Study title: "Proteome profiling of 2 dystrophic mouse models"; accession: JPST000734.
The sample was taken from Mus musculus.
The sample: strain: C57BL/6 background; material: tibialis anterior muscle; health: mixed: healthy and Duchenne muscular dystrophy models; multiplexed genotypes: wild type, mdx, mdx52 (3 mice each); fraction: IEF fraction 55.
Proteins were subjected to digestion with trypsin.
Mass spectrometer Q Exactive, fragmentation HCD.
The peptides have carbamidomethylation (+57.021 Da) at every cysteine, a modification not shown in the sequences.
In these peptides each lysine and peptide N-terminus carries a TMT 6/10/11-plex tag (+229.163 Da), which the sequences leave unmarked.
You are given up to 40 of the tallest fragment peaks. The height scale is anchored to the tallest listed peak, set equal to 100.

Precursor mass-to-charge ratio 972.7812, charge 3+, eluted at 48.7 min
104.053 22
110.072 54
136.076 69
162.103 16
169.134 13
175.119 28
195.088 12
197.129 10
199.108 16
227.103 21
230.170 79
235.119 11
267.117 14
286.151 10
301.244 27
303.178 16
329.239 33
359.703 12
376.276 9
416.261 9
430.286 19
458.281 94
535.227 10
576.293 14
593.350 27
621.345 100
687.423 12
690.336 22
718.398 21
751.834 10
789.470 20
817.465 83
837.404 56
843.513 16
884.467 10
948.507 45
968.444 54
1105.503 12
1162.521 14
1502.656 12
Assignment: VEYPVMYSTDPENGHMFNCIQR
Reliability: 0.99
From protein: Glutathione S-transferase 3, mitochondrial (Mgst3, Q9CPU4) | Position in protein: 38-59 | Protein's organism: Mus musculus | Precursor neutral mass: 2915.322 Da | Order not shown by the fragments: Y7-D10, P11-N13
Marked peaks:
104.053 22 imm. M
110.072 54 imm. H
136.076 69 imm. Y
162.103 16 ?
169.134 13 int. PV-28
175.119 28 y(1)
195.088 12 int. GH
197.129 10 int. PV
199.108 16 int. PE-28
227.103 21 int. PE
230.170 79 tag ion
235.119 11 ?
267.117 14 ?
286.151 10 y(2)-17
301.244 27 a(1)
303.178 16 y(2)
329.239 33 b(1)
359.703 12 ?
376.276 9 ?
416.261 9 y(3)
430.286 19 a(2)
458.281 94 b(2)
535.227 10 int. PENGH
576.293 14 y(4)
593.350 27 a(3)
621.345 100 b(3)
687.423 12 ?
690.336 22 y(5)
718.398 21 b(4)
751.834 10 y(12)^2
789.470 20 a(5)
817.465 83 b(5)
837.404 56 y(6)
843.513 16 ?
884.467 10 ?
948.507 45 b(6)
968.444 54 y(7)
1105.503 12 y(8)
1162.521 14 y(9)
1502.656 12 y(12)